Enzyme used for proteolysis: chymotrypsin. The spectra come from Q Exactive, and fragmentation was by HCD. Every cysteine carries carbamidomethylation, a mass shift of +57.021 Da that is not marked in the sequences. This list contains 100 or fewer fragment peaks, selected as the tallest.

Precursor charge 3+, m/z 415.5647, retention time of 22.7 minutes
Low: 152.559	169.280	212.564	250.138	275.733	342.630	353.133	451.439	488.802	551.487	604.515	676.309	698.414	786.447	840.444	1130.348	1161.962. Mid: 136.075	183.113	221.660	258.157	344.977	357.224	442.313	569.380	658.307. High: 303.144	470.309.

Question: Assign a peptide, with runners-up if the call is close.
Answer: TRVIVEMIHF, near certain

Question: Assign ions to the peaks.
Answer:
303.144 y2
676.309 y5
258.157 b2
357.224 b3
470.309 b4
569.380 b5
698.414 b6
658.307 y5-H2O
442.313 a4

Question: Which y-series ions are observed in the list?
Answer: y2 and y5.

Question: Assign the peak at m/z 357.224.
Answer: The peak at m/z 357.224 comes from b3, that is, the first 3 residues (TRV), charge 1+.

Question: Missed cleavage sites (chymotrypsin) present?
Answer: The peptide contains none.

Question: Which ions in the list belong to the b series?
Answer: b2, b3, b4, b5 and b6.